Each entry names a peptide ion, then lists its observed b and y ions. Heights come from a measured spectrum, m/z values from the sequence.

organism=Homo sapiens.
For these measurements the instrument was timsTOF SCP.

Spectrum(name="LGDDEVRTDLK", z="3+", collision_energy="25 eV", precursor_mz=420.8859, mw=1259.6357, MZ=[260.197,366.224,375.224,401.167,430.745,476.271,488.259,545.772,574.283,629.278,632.373,731.441,785.379,860.484,975.511,1001.453], rel=[1248,2496,1445,1166,1609,1724,2939,2316,10000,854,2233,542,771,1346,690,1199], ann=["y2+","y6++","y3+","b4+","y7++","y4+","y8++","y9++","y10++","b6+","y5+","y6+","b7+","y7+","y8+","b9+"])

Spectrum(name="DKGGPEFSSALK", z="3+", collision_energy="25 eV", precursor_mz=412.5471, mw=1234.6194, MZ=[228.116,260.197,358.172,418.266,455.225,468.245,505.298,584.267,652.366,781.409], rel=[9082,3406,10000,2974,1351,594,3677,5620,3135,2271], ann=["b5++","y2+","b4+","y4+","b5+","y9++","y5+","b6+","y6+","y7+"])

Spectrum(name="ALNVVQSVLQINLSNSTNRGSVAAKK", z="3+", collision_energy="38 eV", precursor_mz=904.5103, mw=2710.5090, MZ=[299.171,398.240,497.308,616.839,625.367,660.355,712.399,716.897,811.467,894.490,924.551,951.032,1000.566,1044.082,1052.610,1108.111], rel=[4963,5562,6240,10000,1654,6313,1504,7368,3308,9399,3533,4436,4888,4436,5186,4211], ann=["b3+","b4+","b5+","y12++","b6+","y13++","b7+","y14++","b8+","y17++","b9+","y18++","y19++","y20++","b10+","y21++"])

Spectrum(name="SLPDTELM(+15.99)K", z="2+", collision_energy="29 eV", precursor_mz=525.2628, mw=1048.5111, MZ=[294.148,298.176,407.232,514.251,536.275,637.323,752.349,849.402], rel=[5288,1519,2251,1047,2983,4763,6543,10000], ann=["y2+","b3+","y3+","b5+","y4+","y5+","y6+","y7+"])

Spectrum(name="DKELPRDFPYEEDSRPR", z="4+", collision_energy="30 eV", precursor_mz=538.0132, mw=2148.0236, MZ=[258.156,272.172,373.172,380.191,444.712,486.256,515.305,526.244,549.783,574.770,583.309,630.332,631.314,695.836,705.818,759.374,832.395,1001.505,1051.480,1098.558], rel=[9292,9736,9912,8052,9912,5308,7080,10000,7876,9292,4778,5220,10000,8584,7344,4070,7256,3274,5308,5928], ann=["y4++","y2+","b3+","y6++","y7++","b4+","y4+","y8++","b9++","y9++","b5+","y5+","b10++","b11++","y11++","y6+","y13++","b8+","y8+","b9+"])

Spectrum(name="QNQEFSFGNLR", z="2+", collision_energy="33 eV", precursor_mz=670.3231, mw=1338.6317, MZ=[288.203,402.246,459.267,500.210,606.336,693.368,734.310,840.436,969.479,1097.537], rel=[4856,2000,5483,5830,5659,5142,10000,2457,3713,4058], ann=["y2+","y3+","y4+","b4+","y5+","y6+","b6+","y7+","y8+","y9+"])

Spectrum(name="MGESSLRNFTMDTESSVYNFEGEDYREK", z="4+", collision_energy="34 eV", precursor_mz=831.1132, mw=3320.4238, MZ=[511.740,513.230,562.264,586.765,595.320,627.784,643.786,685.297,725.318,735.821,761.361,861.884,875.404,1022.472,1034.443,1099.963,1123.520,1172.522], rel=[6450,4863,8960,6392,4590,4973,6338,7759,10000,4753,4207,4263,2622,4207,2678,5244,4536,4426], ann=["b9++","y8++","b10++","y9++","y4+","b11++","y10++","b12++","y11++","b13++","b7+","y14++","b8+","b9+","y17++","y18++","b10+","y9+"])

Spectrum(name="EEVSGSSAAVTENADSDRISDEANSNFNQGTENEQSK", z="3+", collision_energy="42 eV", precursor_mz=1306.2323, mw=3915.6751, MZ=[502.214,747.316,818.353,892.401,917.421,999.917,1125.486,1447.618,1500.638], rel=[7588,804,6250,6250,2142,10000,9194,4375,4644], ann=["b5+","b8+","b9+","y8+","b10+","y18++","b22++","b15+","y27++"])

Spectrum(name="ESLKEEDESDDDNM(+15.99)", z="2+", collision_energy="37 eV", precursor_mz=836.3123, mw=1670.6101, MZ=[280.096,395.123,458.261,510.150,625.177,712.209,716.346,831.373,841.252,956.279,1047.448,1392.529,1506.571], rel=[7080,9551,7417,5508,9438,10000,7192,6294,6743,8652,3708,1124,4382], ann=["y2+","y3+","b4+","y4+","y5+","y6+","b6+","b7+","y7+","y8+","b9+","b12+","b13+"])

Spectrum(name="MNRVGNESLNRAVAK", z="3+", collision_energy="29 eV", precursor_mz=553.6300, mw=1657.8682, MZ=[401.187,544.357,629.349,671.836,672.325,721.370,756.889,801.367,858.516,888.399], rel=[5977,3608,10000,7158,4319,7812,7871,4556,5562,4556], ann=["b7++","y5+","y12++","b12++","b6+","b13++","b14++","b7+","y8+","b8+"])

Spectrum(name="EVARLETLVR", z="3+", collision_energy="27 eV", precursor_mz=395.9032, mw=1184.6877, MZ=[274.187,387.271,479.296,488.319,528.830,617.362], rel=[7241,3655,7930,4482,10000,6689], ann=["y2+","y3+","y8++","y4+","y9++","y5+"])

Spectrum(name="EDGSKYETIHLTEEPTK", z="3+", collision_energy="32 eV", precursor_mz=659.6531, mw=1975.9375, MZ=[302.098,345.213,389.130,455.693,474.256,477.748,534.290,580.765,603.298,637.307,680.289,704.346,730.867,817.430,866.941,915.923,954.489,1023.463], rel=[7705,5166,7705,9590,7129,8359,6558,3442,4509,8687,4917,10000,6147,3606,7788,4426,6885,820], ann=["b3+","y3+","b4+","b8++","y4+","y8++","y9++","b10++","y5+","b11++","b6+","y6+","y12++","y7+","y15++","b16++","y8+","b9+"])

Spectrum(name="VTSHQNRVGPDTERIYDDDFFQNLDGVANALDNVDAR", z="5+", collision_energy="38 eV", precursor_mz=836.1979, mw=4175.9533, MZ=[361.183,460.251,494.246,529.765,574.294,689.321,802.405,873.442,987.485,1042.493,1058.522,1100.007,1173.541,1247.075,1311.104,1368.126], rel=[6519,7778,9111,9927,4592,7632,6665,5483,8667,5405,2888,4370,6445,7480,10000,6519], ann=["y3+","y4+","y9++","y10++","y5+","y6+","y7+","y8+","y9+","b18++","y10+","b19++","b20++","b21++","b22++","b23++"])

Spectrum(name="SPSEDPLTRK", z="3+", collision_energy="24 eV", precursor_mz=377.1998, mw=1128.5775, MZ=[307.703,404.262,516.194,614.398,858.468], rel=[9829,6895,10000,6377,6206], ann=["y5++","y3+","b5+","y5+","y7+"])